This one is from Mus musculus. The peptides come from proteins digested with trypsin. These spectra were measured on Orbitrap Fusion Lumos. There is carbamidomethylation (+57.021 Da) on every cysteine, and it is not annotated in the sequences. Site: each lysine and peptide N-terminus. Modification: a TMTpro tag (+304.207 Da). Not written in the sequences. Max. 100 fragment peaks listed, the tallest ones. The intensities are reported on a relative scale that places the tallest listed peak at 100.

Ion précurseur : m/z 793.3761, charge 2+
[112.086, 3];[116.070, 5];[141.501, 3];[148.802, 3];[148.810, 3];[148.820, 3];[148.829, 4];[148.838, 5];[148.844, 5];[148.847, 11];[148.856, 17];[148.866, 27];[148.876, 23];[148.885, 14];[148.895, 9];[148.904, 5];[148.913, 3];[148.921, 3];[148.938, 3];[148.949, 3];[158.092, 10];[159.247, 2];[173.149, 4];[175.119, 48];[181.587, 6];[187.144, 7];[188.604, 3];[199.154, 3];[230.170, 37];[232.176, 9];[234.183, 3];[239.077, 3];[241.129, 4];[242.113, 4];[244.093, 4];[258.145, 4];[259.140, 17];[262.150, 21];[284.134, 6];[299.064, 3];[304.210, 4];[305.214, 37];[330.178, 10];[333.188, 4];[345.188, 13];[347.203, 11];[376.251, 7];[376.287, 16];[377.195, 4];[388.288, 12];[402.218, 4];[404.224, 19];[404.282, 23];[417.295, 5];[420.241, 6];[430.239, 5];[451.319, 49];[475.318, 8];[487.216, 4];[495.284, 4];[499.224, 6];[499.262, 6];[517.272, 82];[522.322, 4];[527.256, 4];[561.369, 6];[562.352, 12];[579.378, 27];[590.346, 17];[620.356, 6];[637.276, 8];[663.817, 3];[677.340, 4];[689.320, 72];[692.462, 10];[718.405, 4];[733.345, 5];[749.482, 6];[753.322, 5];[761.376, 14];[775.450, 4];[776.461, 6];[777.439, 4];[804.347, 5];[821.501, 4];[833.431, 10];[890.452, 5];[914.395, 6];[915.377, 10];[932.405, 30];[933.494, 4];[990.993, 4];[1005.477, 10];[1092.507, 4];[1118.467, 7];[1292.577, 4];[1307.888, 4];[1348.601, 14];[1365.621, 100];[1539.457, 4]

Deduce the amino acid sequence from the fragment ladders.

Precursor (2+) at m/z 793.3761: neutral mass 1584.738 Da.

y series, reading in from the C-terminus, initial value water plus a proton (19.018):
y1 175.119: +156.101 = R
y3 347.203: +172.084 = tentatively A + T, order unknown
y 753.322: +406.119 = residues left unassigned
What is left from the last y ion to MH+: 832.42 = residues left unassigned

In the b series, reading runs from the N-terminus and begins at a proton (1.007):
b1 404.282: +403.275 = V with the terminal +304.21
b2 475.318: +71.036 = A
b3 590.346: +115.028 = D
b4 718.405: +128.059 = Q
b5 833.431: +115.026 = D
b6 890.452: +57.021 = G
b7 1005.477: +115.025 = D
b8 1092.507: +87.030 = S

Joining the ladders at b 1092.507 and y 347.203: 147.04 = M(+15.99)

That gives VADQDGDSM[+15.9949]<gap 172.084>R; these steps do not settle the rest.

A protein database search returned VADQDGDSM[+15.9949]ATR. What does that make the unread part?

Gap 172.084 -> AT (172.085)
Total: 1584.737 Da calculated, 1584.738 Da from the precursor.

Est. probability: 0.99
Peak annotations: 112.086 (imm R-NH3) | 158.092 (y1-NH3) | 175.119 (y1) | 259.140 (y2-NH3) | 305.214 (cleaved tag) | 330.178 (y3-NH3) | 347.203 (y3) | 376.287 (a1) | 404.282 (b1) | 430.239 (y4-CH4SO) | 475.318 (b2) | 517.272 (y5-CH4SO) | 562.352 (a3) | 590.346 (b3) | 689.320 (y7-CH4SO) | 718.405 (b4) | 753.322 (y7) | 761.376 (prec-CH4SO^2+) | 804.347 (y8-CH4SO) | 833.431 (b5) | 890.452 (b6) | 932.405 (y9-CH4SO) | 1005.477 (b7) | 1092.507 (b8) | 1118.467 (y11-CH4SO) | 1292.577 (b10-H2O)